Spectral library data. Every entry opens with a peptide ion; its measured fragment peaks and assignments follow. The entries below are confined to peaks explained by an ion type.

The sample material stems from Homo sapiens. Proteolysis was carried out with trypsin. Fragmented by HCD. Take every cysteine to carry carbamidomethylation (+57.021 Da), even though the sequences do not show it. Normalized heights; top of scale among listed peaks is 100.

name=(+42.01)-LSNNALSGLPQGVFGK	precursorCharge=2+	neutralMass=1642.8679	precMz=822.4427
# M/Z|abundance|annotation
120.081|6.5|imm(F)
128.107|32.5|a1
129.102|4.5|y1-H2O
147.112|4.1|y1
204.133|10.9|y2
215.139|5.2|a2
225.122|23.4|b2-H2O
243.133|11.4|b2
300.132|9.1|NNA internal
339.164|10.6|b3-H2O
351.202|24.5|y3
357.178|9.4|b3
382.209|12.7|PQGV internal
453.206|5.5|b4-H2O
471.218|21.1|b4
507.293|14.2|y5
524.246|10.5|b5-H2O
525.227|8.8|b5-NH3
529.276|6.2|PQGVF internal
542.257|61.0|b5
655.336|7.1|b6
732.403|100.0|y7
902.513|26.5|y9
989.540|61.1|y10
1102.624|35.7|y11
1173.666|9.4|y12
1401.745|5.6|y14
$$$$
Estimated confidence: 99%

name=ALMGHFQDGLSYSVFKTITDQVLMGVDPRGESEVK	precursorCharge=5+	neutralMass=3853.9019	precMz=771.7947
# M/Z|abundance|annotation
129.104|7.9|y1-H2O
130.088|4.6|y1-NH3
136.077|9.8|imm(Y)
147.114|7.8|y1
157.135|7.3|a2
185.130|3.8|b2
223.109|5.9|SY-CO internal
244.095|3.9|QD internal
246.183|14.7|y2
251.105|3.5|SY internal
276.173|4.3|FK internal
403.167|6.1|MGVD internal
451.244|100.0|y8^2+
570.275|5.0|b11-H2O^2+
579.280|4.1|b11^2+
586.804|29.2|y11^2+
652.324|47.0|y12^2+
656.305|16.2|PRGESE internal
657.318|7.2|b6
695.328|3.1|b13-H2O^2+
695.815|3.4|b13-NH3^2+
704.328|4.8|b13^2+
708.866|50.1|y13^2+
758.401|10.3|y14^2+
783.749|6.5|y21^3+
785.384|4.9|b7
816.769|3.7|y22^3+
845.781|14.0|y23^3+
900.133|3.6|y24^3+
901.480|32.4|y8
930.474|6.1|y17^2+
930.974|7.8|y17^2+ isotope
932.962|3.5|b17-H2O^2+
957.436|14.5|b9
987.014|3.2|y18^2+
1037.542|9.4|y19^2+
1070.519|15.5|b10
1106.552|4.4|b20^2+
1139.550|8.3|b11-H2O
1157.559|8.7|b11
1162.074|4.8|b21-NH3^2+
1170.587|11.8|b21^2+
1172.592|8.1|y11
1220.116|5.6|b22^2+
1303.633|3.5|y12
$$$$
Estimated confidence: 99%

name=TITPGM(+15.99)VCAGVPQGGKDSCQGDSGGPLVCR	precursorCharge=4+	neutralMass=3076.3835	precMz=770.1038
# M/Z|abundance|annotation
133.042|4.1|imm(C(cam))
155.081|3.3|PG internal
175.119|6.6|y1
187.144|66.8|a2
198.124|5.0|PQ-CO internal
215.139|41.5|b2
226.118|29.8|PQ internal
283.140|3.9|PQG internal
302.115|11.6|PGM(+15.99) internal
316.185|14.9|b3
322.680|24.1|y5^2+
335.149|28.7|y2
388.165|3.6|VCAG internal
401.185|17.5|PGM(+15.99)V internal
434.218|16.3|y3
468.255|4.4|PQGGK internal
547.302|5.1|y4
583.284|5.4|PQGGKD internal
644.355|27.5|y5
653.288|23.3|y12^2+
658.961|64.3|y19^3+
701.377|19.2|y6
758.402|31.2|y7
845.427|43.6|y8
875.385|30.3|y17^2+
930.905|19.8|y18-NH3^2+
960.450|12.2|y9
978.943|4.1|y19-H2O^2+
979.431|14.4|y19-NH3^2+
986.437|13.9|b10-H2O
987.942|100.0|y19^2+
1004.454|23.0|b10
1017.478|17.9|y10
1085.517|4.4|b11-H2O
1103.531|6.3|b11
$$$$
Estimated confidence: 99%

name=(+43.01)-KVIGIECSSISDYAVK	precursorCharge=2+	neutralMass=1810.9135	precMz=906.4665
# M/Z|abundance|annotation
129.103|100.0|y1-H2O
130.087|18.3|y1-NH3
136.076|45.4|imm(Y)
143.118|12.0|IG-CO internal
147.113|42.8|y1
171.112|8.1|IG internal
172.108|21.7|b1
185.166|14.3|VI-CO internal
213.160|8.3|VI internal
228.170|12.2|y2-H2O
235.108|7.8|YA internal
243.182|18.4|a2
246.182|27.4|y2
253.166|43.6|b2-H2O
254.149|17.2|b2-NH3
270.181|13.5|VIG internal
271.177|66.5|b2
300.155|4.4|GIE internal
317.219|20.5|y3
356.267|12.8|a3
366.132|4.8|SDY internal
367.235|9.8|b3-NH3
383.266|8.4|VIGI internal
384.261|20.9|b3
437.167|10.4|SDYA internal
441.283|9.1|b4
480.283|43.9|y4
537.342|4.4|b5-NH3
554.367|7.9|b5
595.311|11.8|y5
682.342|44.1|y6
795.418|14.5|y7
826.420|10.7|b7-NH3
864.450|8.5|y8-H2O
882.458|13.9|y8
969.486|18.0|y9
1129.519|36.7|y10
1240.554|8.6|y11-H2O
1258.566|37.8|y11
1315.620|10.5|b12-NH3
1332.642|8.7|b12
1371.648|11.4|y12
1428.668|56.2|y13
1541.747|19.9|y14
$$$$
Estimated confidence: 99%

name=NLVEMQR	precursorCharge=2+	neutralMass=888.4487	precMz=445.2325
# M/Z|abundance|annotation
158.093|1.1|y1-NH3
175.119|6.8|y1
185.165|3.0|LV-CO internal
200.140|73.5|a2
201.124|2.6|VE-CO internal
211.108|1.7|b2-NH3
213.160|1.5|LV internal
228.135|20.6|b2
229.118|2.9|VE internal
260.107|1.6|MQ internal
286.151|4.1|y2-NH3
303.177|2.9|y2
309.192|1.5|b3-H2O
310.176|1.5|b3-NH3
327.203|9.2|b3
417.190|2.5|y3-NH3
434.219|19.7|y3
545.252|6.1|y4-H2O
563.262|58.3|y4
644.321|1.6|y5-H2O
645.308|2.5|y5-NH3
662.330|100.0|y5
775.414|3.1|y6
$$$$
Estimated confidence: 99%